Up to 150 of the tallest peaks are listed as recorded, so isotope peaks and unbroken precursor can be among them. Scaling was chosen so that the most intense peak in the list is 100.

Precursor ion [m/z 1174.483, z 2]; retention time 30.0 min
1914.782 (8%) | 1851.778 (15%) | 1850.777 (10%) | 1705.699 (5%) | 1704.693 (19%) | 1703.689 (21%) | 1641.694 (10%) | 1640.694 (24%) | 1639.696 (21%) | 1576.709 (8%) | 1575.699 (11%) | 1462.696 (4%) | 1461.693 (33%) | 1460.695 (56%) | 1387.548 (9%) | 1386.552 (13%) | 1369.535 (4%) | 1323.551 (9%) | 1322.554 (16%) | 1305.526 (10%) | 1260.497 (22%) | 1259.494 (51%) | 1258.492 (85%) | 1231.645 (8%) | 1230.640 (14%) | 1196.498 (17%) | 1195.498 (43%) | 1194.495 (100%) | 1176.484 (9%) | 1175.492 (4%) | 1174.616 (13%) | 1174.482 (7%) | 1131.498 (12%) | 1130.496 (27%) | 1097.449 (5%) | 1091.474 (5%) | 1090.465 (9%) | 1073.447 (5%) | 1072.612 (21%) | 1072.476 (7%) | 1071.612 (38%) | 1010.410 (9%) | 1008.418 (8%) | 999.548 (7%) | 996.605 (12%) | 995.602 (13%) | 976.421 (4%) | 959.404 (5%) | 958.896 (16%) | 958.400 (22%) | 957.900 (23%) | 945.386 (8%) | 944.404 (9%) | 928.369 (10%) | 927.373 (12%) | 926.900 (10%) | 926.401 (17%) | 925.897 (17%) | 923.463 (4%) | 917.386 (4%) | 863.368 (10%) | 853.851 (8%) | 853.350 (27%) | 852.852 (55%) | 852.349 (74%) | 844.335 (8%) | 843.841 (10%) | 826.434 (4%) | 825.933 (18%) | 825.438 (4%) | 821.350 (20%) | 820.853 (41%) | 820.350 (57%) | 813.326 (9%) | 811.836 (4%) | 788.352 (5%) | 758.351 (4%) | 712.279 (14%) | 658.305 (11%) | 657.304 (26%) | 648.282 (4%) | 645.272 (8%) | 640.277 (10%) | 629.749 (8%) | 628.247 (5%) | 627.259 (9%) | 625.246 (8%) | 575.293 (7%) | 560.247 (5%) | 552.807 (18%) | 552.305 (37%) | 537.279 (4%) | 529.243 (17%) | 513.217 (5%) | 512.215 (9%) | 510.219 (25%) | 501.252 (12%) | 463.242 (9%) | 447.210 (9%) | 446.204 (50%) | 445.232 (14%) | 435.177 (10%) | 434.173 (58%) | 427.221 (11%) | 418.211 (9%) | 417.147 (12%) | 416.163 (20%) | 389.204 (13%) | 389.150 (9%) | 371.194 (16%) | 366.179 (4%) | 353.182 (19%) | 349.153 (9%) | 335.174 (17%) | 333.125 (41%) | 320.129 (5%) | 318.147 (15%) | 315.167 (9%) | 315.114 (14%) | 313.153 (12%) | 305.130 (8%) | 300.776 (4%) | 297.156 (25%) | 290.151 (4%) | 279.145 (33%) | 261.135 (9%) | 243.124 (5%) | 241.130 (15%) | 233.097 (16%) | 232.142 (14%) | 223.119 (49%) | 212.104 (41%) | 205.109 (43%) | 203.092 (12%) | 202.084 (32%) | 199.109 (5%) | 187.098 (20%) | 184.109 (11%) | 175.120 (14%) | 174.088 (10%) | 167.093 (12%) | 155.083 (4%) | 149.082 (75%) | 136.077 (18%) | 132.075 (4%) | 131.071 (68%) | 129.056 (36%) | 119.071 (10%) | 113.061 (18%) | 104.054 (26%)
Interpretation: NSMTPNPGYQPSM(ox)NTSDMM(ox)GR
Reliability: low
Alternative assignments: NSMTPNPGYQPSM(ox)NTSDM(ox)MGR (low)
Ions assigned, taking the likeliest candidate:
imm. M: 104.054
imm. Y: 136.077
a2: 174.088
y1: 175.120
b2: 202.084
y2: 232.142
a3: 305.130
internal TPN: 313.153
b3-H2O: 315.114
internal PGY: 318.147
internal SMT: 320.129
b3: 333.125
internal GYQ: 349.153
internal PNPG: 366.179
b4-H2O: 416.163
b4-NH3: 417.147
b4: 434.173
b4 iso1: 435.177
internal PGYQ: 446.204
internal PGYQ iso1: 447.210
y4: 510.219
internal PNPGY: 529.243
y5: 625.246
b6-H2O: 627.259
b6-NH3: 628.247
y11 2+: 629.749
b6: 645.272
y6-CH4SO: 648.282
internal PNPGYQ: 657.304
internal PNPGYQ iso1: 658.305
y6: 712.279
y7: 813.326
y15-CH4SO 2+: 820.350
y15-CH4SO 2+ iso1: 820.853
y15-CH4SO 2+ iso2: 821.350
y15-NH3 2+: 843.841
y15 2+: 852.349
y15 2+ iso1: 852.852
y15 2+ iso2: 853.350
y15 2+ iso3: 853.851
y8-CH4SO: 863.368
y17-CH4SO 2+: 925.897
y17-CH4SO 2+ iso1: 926.401
y17-CH4SO 2+ iso2: 926.900
y8: 927.373
y8 iso1: 928.369
b9-H2O: 944.404
b9-NH3: 945.386
y17 2+: 957.900
y17 2+ iso1: 958.400
y17 2+ iso2: 958.896
y17 2+ iso3: 959.404
y18-CH4SO 2+: 976.421
y18 2+: 1008.418
y9-CH4SO: 1010.410
b10-NH3: 1073.447
b10: 1090.465
b10 iso1: 1091.474
precursor 2+: 1174.482
y11-CH4SO: 1194.495
y11-CH4SO iso1: 1195.498
y11-CH4SO iso2: 1196.498
y11: 1258.492
y11 iso1: 1259.494
y11 iso2: 1260.497
y12-CH4SO: 1322.554
y12-CH4SO iso1: 1323.551
y12-NH3: 1369.535
y12: 1386.552
y12 iso1: 1387.548
y15-CH4SO: 1639.696
y15-CH4SO iso1: 1640.694
y15-CH4SO iso2: 1641.694
y15: 1703.689
y15 iso1: 1704.693
y15 iso2: 1705.699
y17-CH4SO: 1850.777
y17-CH4SO iso1: 1851.778
y17: 1914.782

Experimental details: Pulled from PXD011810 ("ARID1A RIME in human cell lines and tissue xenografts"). Biological source: Homo sapiens. The sample: treatment: BRG1 immunoprecipitation; extract: chromatin-bound proteins (RIME); method: Q Exactive HF, data-dependent MS2, label-free. Digest: trypsin. Dissociation method: HCD.